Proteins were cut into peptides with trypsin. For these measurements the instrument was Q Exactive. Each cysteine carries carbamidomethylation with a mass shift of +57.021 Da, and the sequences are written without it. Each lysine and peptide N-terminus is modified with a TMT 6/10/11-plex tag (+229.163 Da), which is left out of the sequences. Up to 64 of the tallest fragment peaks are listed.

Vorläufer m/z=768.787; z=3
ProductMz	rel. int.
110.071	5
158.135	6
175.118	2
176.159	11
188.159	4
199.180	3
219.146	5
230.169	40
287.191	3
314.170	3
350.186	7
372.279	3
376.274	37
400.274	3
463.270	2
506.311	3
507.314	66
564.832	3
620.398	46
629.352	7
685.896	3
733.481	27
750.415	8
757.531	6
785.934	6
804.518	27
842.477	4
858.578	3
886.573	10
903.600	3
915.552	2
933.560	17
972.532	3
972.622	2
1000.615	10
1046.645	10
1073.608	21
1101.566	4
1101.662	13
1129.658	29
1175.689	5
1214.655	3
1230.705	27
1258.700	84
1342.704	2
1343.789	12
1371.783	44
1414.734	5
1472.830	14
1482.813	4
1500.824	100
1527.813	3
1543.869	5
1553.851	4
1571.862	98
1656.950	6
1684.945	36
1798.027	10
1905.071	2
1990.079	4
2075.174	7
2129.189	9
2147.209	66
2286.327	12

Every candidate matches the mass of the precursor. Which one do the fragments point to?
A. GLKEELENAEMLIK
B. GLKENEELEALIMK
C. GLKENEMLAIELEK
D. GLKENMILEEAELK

B fits best. Per candidate, the matched b and y ions number 10 for A, 21 for B, 9 for C and 7 for D.

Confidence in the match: near certain
Peaks accounted for: 230.169 is intact tag, 287.191 is b1+, 314.170 is int LEA, 372.279 is a2+, 376.274 is y1+, 400.274 is b2+, 507.314 is y2+, 620.398 is y3+, 733.481 is y4+, 757.531 is b3+, 804.518 is y5+, 858.578 is a4+, 886.573 is b4+, 915.552 is y6-H2O+, 933.560 is y6+, 972.622 is a5+, 1000.615 is b5+, 1046.645 is y7+, 1101.662 is a6+, 1129.658 is b6+, 1175.689 is y8+, 1230.705 is a7+, 1258.700 is b7+, 1343.789 is a8+, 1371.783 is b8+, 1472.830 is a9+, 1482.813 is b9-H2O+, 1500.824 is b9+, 1543.869 is a10+, 1553.851 is b10-H2O+, 1571.862 is b10+, 1656.950 is a11+, 1684.945 is b11+, 1798.027 is b12+, 1905.071 is y12+